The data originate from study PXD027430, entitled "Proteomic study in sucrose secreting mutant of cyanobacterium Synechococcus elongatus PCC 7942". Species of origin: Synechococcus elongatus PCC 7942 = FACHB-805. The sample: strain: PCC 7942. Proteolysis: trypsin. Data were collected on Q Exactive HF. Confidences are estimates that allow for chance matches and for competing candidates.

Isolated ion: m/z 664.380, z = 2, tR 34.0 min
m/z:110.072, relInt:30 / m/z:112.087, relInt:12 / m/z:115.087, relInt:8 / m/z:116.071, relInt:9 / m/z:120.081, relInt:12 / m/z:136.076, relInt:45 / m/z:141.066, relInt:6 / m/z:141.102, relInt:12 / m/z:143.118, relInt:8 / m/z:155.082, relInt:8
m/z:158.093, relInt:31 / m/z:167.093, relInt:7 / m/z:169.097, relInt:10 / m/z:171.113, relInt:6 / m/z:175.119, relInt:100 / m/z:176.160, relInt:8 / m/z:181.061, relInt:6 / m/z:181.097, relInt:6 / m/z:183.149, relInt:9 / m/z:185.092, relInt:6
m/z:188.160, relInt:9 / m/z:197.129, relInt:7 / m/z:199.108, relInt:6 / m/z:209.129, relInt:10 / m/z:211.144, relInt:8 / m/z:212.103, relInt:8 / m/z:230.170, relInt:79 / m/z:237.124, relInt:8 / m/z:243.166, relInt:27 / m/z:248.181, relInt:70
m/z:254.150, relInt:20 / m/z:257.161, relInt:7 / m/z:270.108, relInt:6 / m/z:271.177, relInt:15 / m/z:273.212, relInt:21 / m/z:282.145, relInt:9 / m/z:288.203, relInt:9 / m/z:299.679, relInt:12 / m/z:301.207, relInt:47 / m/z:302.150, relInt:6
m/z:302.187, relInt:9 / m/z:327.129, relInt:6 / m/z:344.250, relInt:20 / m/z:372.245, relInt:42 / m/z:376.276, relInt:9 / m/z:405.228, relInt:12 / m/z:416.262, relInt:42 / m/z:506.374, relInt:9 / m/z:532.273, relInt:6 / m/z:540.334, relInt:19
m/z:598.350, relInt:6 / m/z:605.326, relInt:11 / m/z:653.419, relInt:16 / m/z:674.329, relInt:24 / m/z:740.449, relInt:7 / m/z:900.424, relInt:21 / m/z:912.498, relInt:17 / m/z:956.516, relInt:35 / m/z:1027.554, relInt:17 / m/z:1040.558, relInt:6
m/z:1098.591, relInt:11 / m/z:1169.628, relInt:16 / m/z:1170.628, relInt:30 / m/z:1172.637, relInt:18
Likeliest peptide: [TMT6plex]-AAPALSGDQIR (99%)
Bonds covered: 8 of 10; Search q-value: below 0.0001; Measured neutral mass: 1326.745 Da
Annotation: 175.12: y1 | 230.17: intact tag | 301.21: b1 | 372.25: b2 | 416.26: y3 | 956.52: y9 | 158.09: y1-NH3 | 273.21: a1 | 344.25: a2 | 540.33: b4 | 1027.55: y10 | 912.50: b8 | 653.42: b5 | 271.18: y2-NH3 | 112.09: Imm-R-NH3 | 288.20: y2 | 740.45: b6 | 1040.56: b9